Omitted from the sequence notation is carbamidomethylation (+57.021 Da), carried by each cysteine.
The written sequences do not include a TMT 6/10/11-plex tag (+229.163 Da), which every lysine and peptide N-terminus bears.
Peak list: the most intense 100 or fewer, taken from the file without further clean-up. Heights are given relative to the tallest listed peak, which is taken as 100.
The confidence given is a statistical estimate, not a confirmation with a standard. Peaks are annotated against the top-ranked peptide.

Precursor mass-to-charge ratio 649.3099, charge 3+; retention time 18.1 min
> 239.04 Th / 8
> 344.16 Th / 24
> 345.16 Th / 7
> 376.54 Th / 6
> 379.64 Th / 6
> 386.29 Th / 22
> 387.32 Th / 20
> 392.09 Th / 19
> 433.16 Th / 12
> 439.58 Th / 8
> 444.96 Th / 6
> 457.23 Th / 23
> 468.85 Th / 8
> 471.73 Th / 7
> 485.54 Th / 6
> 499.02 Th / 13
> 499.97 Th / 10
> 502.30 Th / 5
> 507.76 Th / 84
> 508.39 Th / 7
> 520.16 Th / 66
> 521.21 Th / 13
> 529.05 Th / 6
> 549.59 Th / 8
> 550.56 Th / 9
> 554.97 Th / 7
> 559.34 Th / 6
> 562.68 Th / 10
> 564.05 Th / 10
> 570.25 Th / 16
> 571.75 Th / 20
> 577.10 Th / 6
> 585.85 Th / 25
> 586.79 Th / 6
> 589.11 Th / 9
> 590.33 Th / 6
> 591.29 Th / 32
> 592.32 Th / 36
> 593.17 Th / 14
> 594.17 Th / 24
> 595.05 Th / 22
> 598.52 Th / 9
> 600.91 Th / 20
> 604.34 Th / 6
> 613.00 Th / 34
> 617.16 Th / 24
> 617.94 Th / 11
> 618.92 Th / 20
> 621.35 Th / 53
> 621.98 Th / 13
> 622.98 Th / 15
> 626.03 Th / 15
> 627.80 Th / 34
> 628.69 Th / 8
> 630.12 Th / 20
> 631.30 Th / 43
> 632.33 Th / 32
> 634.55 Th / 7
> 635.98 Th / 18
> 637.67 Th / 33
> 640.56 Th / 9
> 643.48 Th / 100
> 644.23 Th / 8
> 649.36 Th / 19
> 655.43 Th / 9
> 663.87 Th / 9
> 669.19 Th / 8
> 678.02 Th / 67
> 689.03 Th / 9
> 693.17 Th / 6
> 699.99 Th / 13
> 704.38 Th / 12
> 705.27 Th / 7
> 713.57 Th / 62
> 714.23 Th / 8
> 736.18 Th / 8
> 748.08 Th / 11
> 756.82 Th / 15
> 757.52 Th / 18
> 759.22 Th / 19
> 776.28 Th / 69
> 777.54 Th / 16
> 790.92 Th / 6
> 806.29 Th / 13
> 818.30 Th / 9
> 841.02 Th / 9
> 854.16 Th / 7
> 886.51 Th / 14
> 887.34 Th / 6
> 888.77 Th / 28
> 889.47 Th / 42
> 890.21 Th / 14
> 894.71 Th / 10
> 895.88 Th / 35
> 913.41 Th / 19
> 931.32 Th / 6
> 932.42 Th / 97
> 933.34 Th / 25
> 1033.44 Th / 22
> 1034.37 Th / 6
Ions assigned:
- 392.09: y3 +GCR
- 520.16: y4 +Q
- 776.28: y6 +QQ
- 913.41: y7 +H
- 507.76: y8^2 +T
- 344.16: b1 +N
- 570.25: b3 +LL
- 932.42: b6 +SCD
- 1033.44: b7 +T
- 585.85: b8^2 +H
- 713.57: b10^2 +QQ
- 806.29: b12^2 +QG
- 886.51: b13^2 +C
- 759.22: y6-17
- 457.23: b2 or y7^2
- 643.48: prec-18^3
- 521.21: y4 isotope
- 933.34: b6 isotope
- 1034.37: b7 isotope
Proposed peptides:
  NLLSCDTHQQQGCR, 99%
Modified residues: only the fixed ones
Error: -0.9 ppm
Bonds covered: 9 of 13
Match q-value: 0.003
Protein match: Tubulointerstitial nephritis antigen-like (TINAGL1, Q9GZM7)
Protein positions: 258-271
Organism: Homo sapiens
Precursor neutral mass: 1944.908 Da
Cleavage: one end was not made by the enzyme

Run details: Derived from Homo sapiens. Proteolysis: trypsin. Fragmentation by CID; spectra measured on Orbitrap Fusion. MS2 resolution: low (0.5 m/z tolerance).